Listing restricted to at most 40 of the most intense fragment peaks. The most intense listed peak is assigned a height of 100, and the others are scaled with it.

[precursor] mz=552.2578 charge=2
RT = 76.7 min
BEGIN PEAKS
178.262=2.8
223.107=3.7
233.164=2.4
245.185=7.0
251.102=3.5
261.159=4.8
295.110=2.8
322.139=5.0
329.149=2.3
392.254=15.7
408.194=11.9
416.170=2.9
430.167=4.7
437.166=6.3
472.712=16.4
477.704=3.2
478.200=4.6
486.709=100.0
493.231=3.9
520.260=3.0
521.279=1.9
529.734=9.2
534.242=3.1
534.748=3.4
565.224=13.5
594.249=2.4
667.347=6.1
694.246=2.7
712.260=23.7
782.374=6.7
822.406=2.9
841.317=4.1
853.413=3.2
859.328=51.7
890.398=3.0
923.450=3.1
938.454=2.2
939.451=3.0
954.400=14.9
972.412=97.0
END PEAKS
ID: SYADQM[Oxidation]FLL
P(correct): 99%
Modifications: oxidation on M6
Formula: C50H74N10O16S
Calculated monoisotopic mass: 1102.5005 Da
Matched intensity: 63%
Bonds covered: 7 of 8
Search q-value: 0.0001
Organism: Homo sapiens
Annotation: 223.107 [a2], 233.164 [int(FL-CO)], 245.185 [y2], 251.102 [b2], 261.159 [int(FL)], 295.110 [int(M[Oxidation]F)], 322.139 [b3], 392.254 [y3], 408.194 [int(M[Oxidation]FL)], 437.166 [b4], 520.260 [prec-CH4SO++], 521.279 [y4-H2O], 565.224 [b5], 667.347 [y5], 694.246 [b6-H2O], 712.260 [b6], 782.374 [y6], 841.317 [b7-H2O], 853.413 [y7], 859.328 [b7], 954.400 [b8-H2O], 972.412 [b8]

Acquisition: The analysed material came from Homo sapiens. Recorded for this sample: material: brain tumor tissue; clinical group: medulloblastoma; extract: HLA class I immunoprecipitation (W6/32). Protease digestion: not performed. The peptide ions were fragmented by CID; the mass spectrometer was Orbitrap Fusion Lumos.